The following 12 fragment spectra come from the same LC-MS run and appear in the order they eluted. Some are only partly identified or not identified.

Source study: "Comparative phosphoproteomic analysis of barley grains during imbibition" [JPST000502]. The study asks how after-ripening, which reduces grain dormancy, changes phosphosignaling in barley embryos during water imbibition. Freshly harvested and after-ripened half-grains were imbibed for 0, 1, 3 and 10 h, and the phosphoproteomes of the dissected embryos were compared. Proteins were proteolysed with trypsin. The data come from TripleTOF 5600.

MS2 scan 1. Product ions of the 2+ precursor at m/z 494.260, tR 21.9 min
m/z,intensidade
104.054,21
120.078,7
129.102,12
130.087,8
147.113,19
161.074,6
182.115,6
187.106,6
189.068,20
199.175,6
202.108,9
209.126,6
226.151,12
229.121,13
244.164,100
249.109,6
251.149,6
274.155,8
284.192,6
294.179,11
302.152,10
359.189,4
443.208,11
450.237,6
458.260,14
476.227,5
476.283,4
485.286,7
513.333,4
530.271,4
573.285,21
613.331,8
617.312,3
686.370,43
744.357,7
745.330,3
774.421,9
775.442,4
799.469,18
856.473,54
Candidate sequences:
1. MGIIDVDPK	highly likely
PTMs: none | Backbone bonds with an ion: 8 of 8 | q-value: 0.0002 | Observed mass: 986.505 Da | Order taken from the database: none
Fragment assignments: y1 (147.113); y2 (244.164); y3 (359.189); y4 (458.260); y5 (573.285); y6 (686.370); y8 (856.473); b2 (189.068); b3 (302.152); b7 (744.357); y1-H2O (129.102); y1-NH3 (130.087); a2 (161.074); a3 (274.155); imm(M) (104.054)

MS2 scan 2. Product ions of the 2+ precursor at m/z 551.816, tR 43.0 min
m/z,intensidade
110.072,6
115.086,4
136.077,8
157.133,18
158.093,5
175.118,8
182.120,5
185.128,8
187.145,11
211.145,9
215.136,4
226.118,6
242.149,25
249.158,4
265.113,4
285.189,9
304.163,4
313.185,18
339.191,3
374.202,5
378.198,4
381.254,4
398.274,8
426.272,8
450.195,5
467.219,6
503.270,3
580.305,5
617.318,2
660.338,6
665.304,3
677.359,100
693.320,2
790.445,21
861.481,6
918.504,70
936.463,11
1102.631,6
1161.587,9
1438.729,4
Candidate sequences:
1. ALGALPLYER	almost certain
PTMs: none | Backbone bonds with an ion: 8 of 9 | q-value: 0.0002 | Observed mass: 1101.617 Da | Order taken from the database: A1-L2
Fragment assignments: y1 (175.118); y2 (304.163); y3 (467.219); y4 (580.305); y5 (677.359); y6 (790.445); y7 (861.481); y8 (918.504); b2 (185.128); b3 (242.149); b4 (313.185); b5 (426.272); y1-NH3 (158.093); y3-NH3 (450.195); y5-NH3 (660.338); a2 (157.133); a4 (285.189); a5 (398.274); internal LP (211.145); imm(Y) (136.077)

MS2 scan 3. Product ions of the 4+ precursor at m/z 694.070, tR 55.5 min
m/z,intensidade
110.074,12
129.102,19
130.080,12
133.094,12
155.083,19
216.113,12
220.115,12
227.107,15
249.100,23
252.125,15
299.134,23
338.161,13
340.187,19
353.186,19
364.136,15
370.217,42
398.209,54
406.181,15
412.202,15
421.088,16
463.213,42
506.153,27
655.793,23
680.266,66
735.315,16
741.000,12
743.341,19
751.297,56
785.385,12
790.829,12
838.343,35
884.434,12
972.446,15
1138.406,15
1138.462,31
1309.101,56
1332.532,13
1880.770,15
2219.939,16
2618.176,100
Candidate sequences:
1. GVPGSGVPELPWQHGHGGWSAGC[Carbamidomethyl]GAC[Carbamidomethyl]R	highly likely
PTMs: carbamidomethylation on C23 and carbamidomethylation on C26 | Backbone bonds with an ion: 12 of 26 | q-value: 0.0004 | Observed mass: 2772.251 Da | Order taken from the database: G1-V2, P3-S5, G6-V7, P8-L10, P11-Q13, G15-H16, G17-W19, G22-C23, A25-R27
Fragment assignments: y3 (406.181); y4 (463.213); y6 (680.266); y7 (751.297); y8 (838.343); y11 (1138.462); y13 (1332.532); y14++ (735.315); y17 (1880.770); y20 (2219.939); y25++ (1309.101); b5 (398.209); y15-NH3++ (790.829); a2 (129.102); internal PG (155.083); internal PEL (340.187); internal PWQ (412.202); internal PWQHGH (743.341); imm(H) (110.074)

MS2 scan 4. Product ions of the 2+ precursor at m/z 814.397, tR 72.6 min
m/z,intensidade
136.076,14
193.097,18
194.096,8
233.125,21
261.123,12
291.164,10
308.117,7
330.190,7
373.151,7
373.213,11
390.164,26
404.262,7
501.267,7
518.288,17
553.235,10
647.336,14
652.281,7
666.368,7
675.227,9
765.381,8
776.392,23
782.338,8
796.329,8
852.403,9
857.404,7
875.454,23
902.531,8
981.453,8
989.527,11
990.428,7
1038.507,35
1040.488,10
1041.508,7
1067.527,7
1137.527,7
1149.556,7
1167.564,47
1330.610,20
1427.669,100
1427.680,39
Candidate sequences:
1. SLPYEYVEENLGSK	almost certain
PTMs: none | Backbone bonds with an ion: 9 of 13 | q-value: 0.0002 | Observed mass: 1626.779 Da | Order taken from the database: S1-L2, N10-L11, G12-K14
Fragment assignments: y3 (291.164); y5 (518.288); y6 (647.336); y7 (776.392); y8 (875.454); y9 (1038.507); y10 (1167.564); y11 (1330.610); y12 (1427.669); b7 (852.403); b8 (981.453); y5-NH3 (501.267); y10-H2O (1149.556); internal PY (261.123); internal PYE (390.164); imm(Y) (136.076)

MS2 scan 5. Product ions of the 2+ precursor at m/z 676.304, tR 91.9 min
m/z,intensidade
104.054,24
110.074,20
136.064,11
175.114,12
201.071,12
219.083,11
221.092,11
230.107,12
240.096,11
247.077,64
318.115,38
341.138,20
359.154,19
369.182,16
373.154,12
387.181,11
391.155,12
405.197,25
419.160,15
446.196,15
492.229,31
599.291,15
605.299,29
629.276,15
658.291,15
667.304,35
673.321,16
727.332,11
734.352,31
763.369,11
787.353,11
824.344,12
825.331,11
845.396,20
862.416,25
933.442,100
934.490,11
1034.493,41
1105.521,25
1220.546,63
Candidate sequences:
1. MDATAQELSEEK	almost certain
PTMs: none | Backbone bonds with an ion: 8 of 11 | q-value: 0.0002 | Observed mass: 1350.593 Da | Order taken from the database: E7-L8, E10-K12
Fragment assignments: y3 (405.197); y4 (492.229); y6 (734.352); y7 (862.416); y8 (933.442); y9 (1034.493); y10 (1105.521); y11 (1220.546); b2 (247.077); b3 (318.115); b4 (419.160); y3-H2O (387.181); y7-NH3 (845.396); a2 (219.083); precursor-H2O++ (667.304); internal DATA (359.154); imm(M) (104.054)

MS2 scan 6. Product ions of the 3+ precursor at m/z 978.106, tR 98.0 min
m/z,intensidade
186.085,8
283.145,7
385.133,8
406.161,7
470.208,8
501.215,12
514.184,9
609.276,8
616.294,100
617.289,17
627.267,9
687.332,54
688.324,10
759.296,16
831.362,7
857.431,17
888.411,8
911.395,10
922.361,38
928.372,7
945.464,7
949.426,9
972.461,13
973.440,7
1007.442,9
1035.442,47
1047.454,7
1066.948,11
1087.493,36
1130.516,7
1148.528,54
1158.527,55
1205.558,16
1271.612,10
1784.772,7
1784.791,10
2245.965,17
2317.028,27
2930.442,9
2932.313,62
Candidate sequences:
1. DTHFEEYIIGPDDELADDGLAPDQEK	almost certain
PTMs: none | Backbone bonds with an ion: 14 of 25 | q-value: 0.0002 | Observed mass: 2931.296 Da | Order taken from the database: D1-F4, P11-E14, P22-K26
Fragment assignments: y5 (616.294); y6 (687.332); y8 (857.431); y9 (972.461); y10 (1087.493); y11 (1158.527); y12 (1271.612); y17 (1784.791); y18++ (949.426); b4 (501.215); b6 (759.296); b7 (922.361); b8 (1035.442); b9 (1148.528); b10 (1205.558); b14++ (831.362); b19++ (1066.948); b20 (2245.965); b21 (2317.028); b9-H2O (1130.516); a8 (1007.442); precursor (2932.313); internal FEE (406.161)

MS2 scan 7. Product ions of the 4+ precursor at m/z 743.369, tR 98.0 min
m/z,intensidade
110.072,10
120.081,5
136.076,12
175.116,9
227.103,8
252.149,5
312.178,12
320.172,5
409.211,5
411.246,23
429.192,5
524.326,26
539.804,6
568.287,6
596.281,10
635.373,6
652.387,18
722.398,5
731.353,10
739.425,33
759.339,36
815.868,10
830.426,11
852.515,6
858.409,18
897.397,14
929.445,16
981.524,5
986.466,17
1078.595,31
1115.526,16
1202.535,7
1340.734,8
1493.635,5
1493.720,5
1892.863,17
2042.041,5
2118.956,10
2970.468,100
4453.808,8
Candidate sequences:
1. YREFYVAGESYAGHYVPELSQLVHR	almost certain
PTMs: none | Backbone bonds with an ion: 18 of 24 | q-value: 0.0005 | Observed mass: 2969.447 Da | Order taken from the database: Y1-R2, E3-F4, Y11-H14, P17-E18
Fragment assignments: y1 (175.116); y2 (312.178); y3 (411.246); y4 (524.326); y5 (652.387); y6 (739.425); y7 (852.515); y9 (1078.595); y9++ (539.804); y11 (1340.734); y18 (2042.041); b2 (320.172); b4 (596.281); b5 (759.339); b6 (858.409); b7 (929.445); b8 (986.466); b9 (1115.526); b10 (1202.535); b14++ (815.868); b15++ (897.397); b16 (1892.863); b18 (2118.956); y5-NH3 (635.373); y6-NH3 (722.398); a4 (568.287); a5 (731.353); precursor (2970.468); internal PE (227.103); imm(H) (110.072); imm(F) (120.081); imm(Y) (136.076)

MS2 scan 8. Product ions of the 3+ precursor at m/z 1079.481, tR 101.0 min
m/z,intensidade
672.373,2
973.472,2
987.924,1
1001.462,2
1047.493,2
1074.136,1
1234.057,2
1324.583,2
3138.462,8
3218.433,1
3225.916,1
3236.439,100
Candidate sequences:
1. RGANEEASSVHADEDLNGPYERS[Phospho]PNATAAK	about even
Observed mass: 3235.421 Da
Fragment assignments: y7 (672.373); b10 (1001.462); b13 (1324.583); b23-H3PO4++ (1234.057); a10 (973.472); precursor (3236.439)

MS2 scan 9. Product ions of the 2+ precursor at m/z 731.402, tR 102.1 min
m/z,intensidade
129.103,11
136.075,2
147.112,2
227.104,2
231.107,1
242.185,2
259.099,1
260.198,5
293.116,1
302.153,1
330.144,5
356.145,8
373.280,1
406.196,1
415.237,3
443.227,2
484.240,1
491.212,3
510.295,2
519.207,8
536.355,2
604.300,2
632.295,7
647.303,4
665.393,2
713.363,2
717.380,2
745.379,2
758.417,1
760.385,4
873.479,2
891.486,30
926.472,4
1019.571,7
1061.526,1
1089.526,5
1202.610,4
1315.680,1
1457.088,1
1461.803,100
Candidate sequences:
1. [Gln->pyro-Glu]-QFALKPEEYILK	almost certain
PTMs: cyclisation to pyroglutamate on the N-terminus | Backbone bonds with an ion: 8 of 11 | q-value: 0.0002 | Observed mass: 1460.789 Da | Order taken from the database: Q1-A3, P6-E7
Fragment assignments: y1 (147.112); y2 (260.198); y3 (373.280); y5 (665.393); y7 (891.486); y8 (1019.571); y8++ (510.295); b3 (330.144); b4 (443.227); b8 (926.472); b9 (1089.526); b10 (1202.610); b11 (1315.680); y1-H2O (129.103); y2-H2O (242.185); y7-H2O (873.479); a3 (302.153); a4 (415.237); a9 (1061.526); precursor (1461.803); internal PEE (356.145); internal EYI (406.196); internal KPEE (484.240); internal PEEY (519.207); internal PEEYI (632.295); internal PEEYIL (745.379); imm(Y) (136.075)

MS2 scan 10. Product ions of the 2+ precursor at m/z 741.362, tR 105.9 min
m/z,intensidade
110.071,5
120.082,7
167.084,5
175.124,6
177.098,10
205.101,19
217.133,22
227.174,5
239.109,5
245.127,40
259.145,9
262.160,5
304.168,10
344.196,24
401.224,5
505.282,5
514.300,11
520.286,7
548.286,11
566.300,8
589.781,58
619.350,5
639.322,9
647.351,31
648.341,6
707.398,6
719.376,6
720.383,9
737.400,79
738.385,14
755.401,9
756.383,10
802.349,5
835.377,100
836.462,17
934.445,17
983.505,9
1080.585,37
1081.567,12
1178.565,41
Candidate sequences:
1. GFVPFVPGS[Phospho]PIER	almost certain
PTMs: phosphorylation on S9 | Backbone bonds with an ion: 7 of 12 | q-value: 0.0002 | Observed mass: 1480.709 Da | Order taken from the database: G1-F2, P7-S9, P10-I11, E12-R13
Fragment assignments: y4 (514.300); y7 (835.377); y8 (934.445); y10++ (589.781); y11++ (639.322); b2 (205.101); b3 (304.168); b4 (401.224); b5 (548.286); b6 (647.351); b11 (1178.565); y7-H3PO4 (737.400); y8-H3PO4 (836.462); b11-H3PO4 (1080.585); internal FVP (344.196); imm(F) (120.082)

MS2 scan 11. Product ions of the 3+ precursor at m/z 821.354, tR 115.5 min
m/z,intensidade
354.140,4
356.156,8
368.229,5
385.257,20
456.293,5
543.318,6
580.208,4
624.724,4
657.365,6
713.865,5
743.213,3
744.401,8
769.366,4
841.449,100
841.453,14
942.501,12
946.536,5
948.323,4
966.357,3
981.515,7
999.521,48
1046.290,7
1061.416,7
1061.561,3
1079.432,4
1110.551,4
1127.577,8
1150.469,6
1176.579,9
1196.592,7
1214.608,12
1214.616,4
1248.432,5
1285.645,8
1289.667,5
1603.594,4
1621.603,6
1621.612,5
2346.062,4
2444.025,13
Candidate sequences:
1. NAS[Phospho]TSSDM[Oxidation]SSLASQGTPSNSAPLR	less likely
2. NASTSS[Phospho]DM[Oxidation]SSLASQGTPSNSAPLR	less likely
3. NASTS[Phospho]SDM[Oxidation]SSLASQGTPSNSAPLR	less likely
4. NAST[Phospho]SSDM[Oxidation]SSLASQGTPSNSAPLR	less likely
Observed mass: 2461.040 Da
Fragment assignments for the leading candidate: y3 (385.257); y4 (456.293); y5 (543.318); y6 (657.365); y7 (744.401); y8 (841.453); y9 (942.501); y10 (999.521); y11 (1127.577); y12 (1214.616); y13 (1285.645); b7 (743.213); b12 (1248.432); b16 (1621.603); y3-NH3 (368.229); y10-H2O (981.515); y11-NH3 (1110.551); y12-H2O (1196.592); b4-H3PO4 (356.156); b10-H3PO4 (966.357); b11-H3PO4 (1079.432); b12-H3PO4 (1150.469); b16-H2O (1603.594)

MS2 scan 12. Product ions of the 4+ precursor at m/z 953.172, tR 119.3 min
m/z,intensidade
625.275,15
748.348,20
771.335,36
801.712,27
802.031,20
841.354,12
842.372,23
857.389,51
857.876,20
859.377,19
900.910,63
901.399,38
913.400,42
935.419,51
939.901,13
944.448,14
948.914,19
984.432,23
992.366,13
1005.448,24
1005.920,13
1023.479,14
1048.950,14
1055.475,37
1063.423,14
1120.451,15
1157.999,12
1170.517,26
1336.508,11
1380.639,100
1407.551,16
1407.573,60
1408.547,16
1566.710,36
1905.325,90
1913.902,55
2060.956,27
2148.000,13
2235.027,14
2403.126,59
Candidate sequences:
1. FHS[Phospho]PSSPTAAGSEAPASSFLSFADPLDAAAAGGGHGAC[Carbamidomethyl]R	about even
2. FHSPSS[Phospho]PTAAGSEAPASSFLSFADPLDAAAAGGGHGAC[Carbamidomethyl]R	less likely
3. FHSPS[Phospho]SPTAAGSEAPASSFLSFADPLDAAAAGGGHGAC[Carbamidomethyl]R	less likely
Observed mass: 3808.659 Da
Fragment assignments for the leading candidate: y8 (771.335); y9 (842.372); y10 (913.400); y11 (984.432); y12 (1055.475); y13 (1170.517); y15 (1380.639); y16++ (748.348); y17 (1566.710); y18++ (857.389); y19++ (900.910); y20 (1913.902); y21 (2060.956); y22 (2148.000); y23 (2235.027); y25 (2403.126); y25+++ (801.712); b10 (1063.423); b11 (1120.451); b13 (1336.508); b14 (1407.551); b20++ (1005.448); b21++ (1048.950); b23++ (1157.999); b6-H3PO4 (625.275); b19-H2O++ (939.901); precursor-NH3++++ (948.914); b14 isotope (1408.547)